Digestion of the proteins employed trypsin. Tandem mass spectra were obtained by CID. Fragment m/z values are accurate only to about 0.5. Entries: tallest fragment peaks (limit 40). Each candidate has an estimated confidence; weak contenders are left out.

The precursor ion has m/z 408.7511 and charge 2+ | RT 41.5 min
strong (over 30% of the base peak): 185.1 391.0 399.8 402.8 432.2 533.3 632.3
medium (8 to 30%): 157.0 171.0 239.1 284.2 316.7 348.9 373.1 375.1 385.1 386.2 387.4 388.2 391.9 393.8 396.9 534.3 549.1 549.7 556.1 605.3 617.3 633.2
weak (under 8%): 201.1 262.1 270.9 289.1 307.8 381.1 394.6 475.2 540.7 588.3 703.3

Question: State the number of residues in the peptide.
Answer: Number of residues: 8.

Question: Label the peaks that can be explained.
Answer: a2+ or y1-H2O+ at 157.0 | b2+ at 185.1 | y2+ at 262.1 | b3+ at 284.2 | y6-H2O++ at 307.8 | y6++ at 316.7 | y3+ at 375.1 | b4+ at 385.1 | prec-H2O++ at 399.8 | y4+ at 432.2 | y5+ at 533.3 | y5+ isotope at 534.3 | y6+ at 632.3 | y6+ isotope at 633.2 | y7+ at 703.3

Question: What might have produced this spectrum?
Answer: LAVTGLSR (99%)

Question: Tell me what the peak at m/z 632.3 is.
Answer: Peak m/z 632.3 -> y6+: the last 6 residues (VTGLSR), charge 1+.